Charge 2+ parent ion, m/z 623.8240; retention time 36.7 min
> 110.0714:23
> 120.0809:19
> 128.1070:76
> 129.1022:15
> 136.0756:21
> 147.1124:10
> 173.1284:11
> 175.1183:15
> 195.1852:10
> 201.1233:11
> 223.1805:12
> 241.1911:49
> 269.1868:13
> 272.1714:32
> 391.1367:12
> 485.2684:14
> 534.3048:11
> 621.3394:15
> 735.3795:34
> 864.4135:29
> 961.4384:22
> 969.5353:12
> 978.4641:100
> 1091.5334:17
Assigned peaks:
* 978.46 = y(8)+
* 128.11 = a(1)+
* 241.19 = a(2)+
* 735.38 = y(6)+
* 272.17 = y(2)+
* 864.41 = y(7)+
* 961.44 = y(8)-NH3+
* 136.08 = immonium Y
* 1091.53 = y(9)+
* 621.34 = y(5)+
* 175.12 = y(1)+
* 269.19 = b(2)+
* 534.30 = y(4)+
Leading candidate: [+42.0106]-LLNENSYVPR
Conf.: 0.99
Other candidates: -
Mods: acetylation on the N-terminus
Formula: C55H87N15O18
Mass error: -1.5 ppm
Source protein: Transferrin receptor protein 1 (TFRC, P02786)
Taxon: Homo sapiens
Observed mass: 1245.633 Da

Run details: Organism: Homo sapiens. Digestion: trypsin. Which fragmentation method? HCD.